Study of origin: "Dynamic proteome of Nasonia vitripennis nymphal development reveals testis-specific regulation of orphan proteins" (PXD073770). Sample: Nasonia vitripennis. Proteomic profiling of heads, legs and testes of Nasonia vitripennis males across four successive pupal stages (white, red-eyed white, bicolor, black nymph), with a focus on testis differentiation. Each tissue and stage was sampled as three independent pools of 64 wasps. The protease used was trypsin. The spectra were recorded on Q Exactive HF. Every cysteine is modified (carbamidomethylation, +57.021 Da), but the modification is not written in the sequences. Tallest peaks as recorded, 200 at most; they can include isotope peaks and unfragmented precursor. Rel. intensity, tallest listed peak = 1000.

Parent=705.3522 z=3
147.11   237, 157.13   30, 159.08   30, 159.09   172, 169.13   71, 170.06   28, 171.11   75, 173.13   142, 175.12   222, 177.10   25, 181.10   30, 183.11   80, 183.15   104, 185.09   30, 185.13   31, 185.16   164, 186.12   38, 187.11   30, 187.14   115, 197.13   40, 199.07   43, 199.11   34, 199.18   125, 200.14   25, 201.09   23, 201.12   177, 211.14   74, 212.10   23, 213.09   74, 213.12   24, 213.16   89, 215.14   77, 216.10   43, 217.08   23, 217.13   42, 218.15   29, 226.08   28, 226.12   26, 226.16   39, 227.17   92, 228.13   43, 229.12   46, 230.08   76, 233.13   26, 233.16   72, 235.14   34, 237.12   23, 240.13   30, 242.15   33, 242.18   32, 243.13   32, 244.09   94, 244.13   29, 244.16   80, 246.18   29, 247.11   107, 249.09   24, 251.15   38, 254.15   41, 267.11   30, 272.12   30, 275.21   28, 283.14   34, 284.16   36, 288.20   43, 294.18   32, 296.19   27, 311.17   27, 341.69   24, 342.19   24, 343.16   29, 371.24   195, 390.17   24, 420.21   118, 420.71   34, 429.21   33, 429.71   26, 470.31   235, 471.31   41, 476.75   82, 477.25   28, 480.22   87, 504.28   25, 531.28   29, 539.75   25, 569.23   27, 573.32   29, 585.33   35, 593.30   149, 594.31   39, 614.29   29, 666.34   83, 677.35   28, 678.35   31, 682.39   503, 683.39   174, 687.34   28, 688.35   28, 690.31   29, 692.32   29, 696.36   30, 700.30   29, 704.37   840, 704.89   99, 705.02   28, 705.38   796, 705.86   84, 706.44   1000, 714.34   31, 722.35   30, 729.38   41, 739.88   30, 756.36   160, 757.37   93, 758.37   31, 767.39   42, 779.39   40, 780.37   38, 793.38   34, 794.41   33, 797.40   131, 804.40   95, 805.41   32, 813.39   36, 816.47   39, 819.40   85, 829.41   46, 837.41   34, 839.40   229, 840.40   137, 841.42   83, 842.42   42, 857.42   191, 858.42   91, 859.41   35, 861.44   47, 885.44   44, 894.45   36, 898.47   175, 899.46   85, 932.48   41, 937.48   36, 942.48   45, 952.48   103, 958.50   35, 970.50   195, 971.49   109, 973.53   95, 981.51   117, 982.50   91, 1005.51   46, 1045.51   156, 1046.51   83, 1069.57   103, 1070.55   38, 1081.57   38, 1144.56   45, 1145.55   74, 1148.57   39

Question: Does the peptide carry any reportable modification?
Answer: Yes, this peptide has oxidation on M11.

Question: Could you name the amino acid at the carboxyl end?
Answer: The residue is arginine (R).

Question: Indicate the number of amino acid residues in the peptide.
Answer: Residues: 19.

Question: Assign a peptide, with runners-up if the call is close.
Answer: HEGGVLYTLVM(+15.99)TDPDVPVR
Confidence: probable

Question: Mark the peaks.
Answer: 175.12 y1, 371.24 y3, 186.12 y3++, 470.31 y4, 585.33 y5, 682.39 y6, 341.69 y6++, 797.40 y7, 898.47 y8, 1045.51 y9, 1144.56 y10, 267.11 b2, 480.22 b5, 593.30 b6, 756.36 b7, 857.42 b8, 429.21 b8++, 970.50 b9, 1069.57 b10, 284.16 y5-H2O++, 249.09 b2-H2O, 839.40 b8-H2O, 420.21 b8-H2O++, 952.48 b9-H2O, 476.75 b9-H2O++, 226.08 int EGG-H2O, 244.09 int EGG, 296.19 int VPV, 343.16 int EGGV, 420.71 b8-H2O++ 13C, 471.31 y4 13C, 594.31 b6 13C, 683.39 y6 13C, 757.37 b7 13C, 758.37 b7 13C2, 840.40 b8-H2O 13C, 858.42 b8 13C, 971.49 b9 13C, 1046.51 y9 13C

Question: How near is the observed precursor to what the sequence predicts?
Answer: The deviation from the calculated m/z of 705.3577 is -7.9 ppm.

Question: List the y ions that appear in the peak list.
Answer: y1, y3, y4, y5, y6, y7, y8, y9 and y10.